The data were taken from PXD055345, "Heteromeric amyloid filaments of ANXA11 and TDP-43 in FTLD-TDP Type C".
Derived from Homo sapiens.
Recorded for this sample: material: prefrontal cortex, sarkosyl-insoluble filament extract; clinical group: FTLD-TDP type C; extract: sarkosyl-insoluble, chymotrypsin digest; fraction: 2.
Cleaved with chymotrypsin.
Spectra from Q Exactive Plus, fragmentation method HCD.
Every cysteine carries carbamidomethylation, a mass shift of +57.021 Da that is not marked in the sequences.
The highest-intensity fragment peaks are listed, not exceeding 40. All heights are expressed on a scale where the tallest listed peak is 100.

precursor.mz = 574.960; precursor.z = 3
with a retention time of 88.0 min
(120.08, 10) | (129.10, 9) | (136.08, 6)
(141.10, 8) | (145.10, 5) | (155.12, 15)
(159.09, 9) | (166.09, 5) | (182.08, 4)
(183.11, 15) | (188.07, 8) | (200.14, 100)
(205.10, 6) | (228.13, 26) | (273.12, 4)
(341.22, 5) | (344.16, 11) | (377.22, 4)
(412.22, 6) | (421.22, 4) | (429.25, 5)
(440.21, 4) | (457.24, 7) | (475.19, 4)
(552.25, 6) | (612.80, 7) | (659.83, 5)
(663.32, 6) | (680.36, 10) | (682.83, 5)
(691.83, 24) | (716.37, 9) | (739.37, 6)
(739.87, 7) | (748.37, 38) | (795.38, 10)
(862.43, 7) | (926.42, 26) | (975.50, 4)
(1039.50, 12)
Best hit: NILGTNAIMDKMRVM[Oxidation]
Confidence: moderate, 80%
Close rivals: NILGTNAIMDKM[Oxidation]RVM, very weak, 15%
Taxon: Homo sapiens; Neutral mass: 1721.858 Da
What each peak is (top candidate):
(120.08, 10) "n/a" | (129.10, 9) "n/a" | (136.08, 6) "n/a"
(141.10, 8) "n/a" | (145.10, 5) "n/a" | (155.12, 15) "n/a"
(159.09, 9) "n/a" | (166.09, 5) "n/a" | (182.08, 4) "n/a"
(183.11, 15) "n/a" | (188.07, 8) "n/a" | (200.14, 100) "a2"
(205.10, 6) "n/a" | (228.13, 26) "b2" | (273.12, 4) "internal GTN"
(341.22, 5) "b3" | (344.16, 11) "internal GTNA" | (377.22, 4) "n/a"
(412.22, 6) "n/a" | (421.22, 4) "y3" | (429.25, 5) "n/a"
(440.21, 4) "n/a" | (457.24, 7) "n/a" | (475.19, 4) "n/a"
(552.25, 6) "n/a" | (612.80, 7) "y10++" | (659.83, 5) "y12-CH4SO++"
(663.32, 6) "y11++" | (680.36, 10) "y5" | (682.83, 5) "y12-H2O++"
(691.83, 24) "y12++" | (716.37, 9) "y13-CH4SO++" | (739.37, 6) "y13-H2O++"
(739.87, 7) "y13-NH3++" | (748.37, 38) "y13++" | (795.38, 10) "y6"
(862.43, 7) "y7-CH4SO" | (926.42, 26) "y7" | (975.50, 4) "y8-CH4SO"
(1039.50, 12) "y8"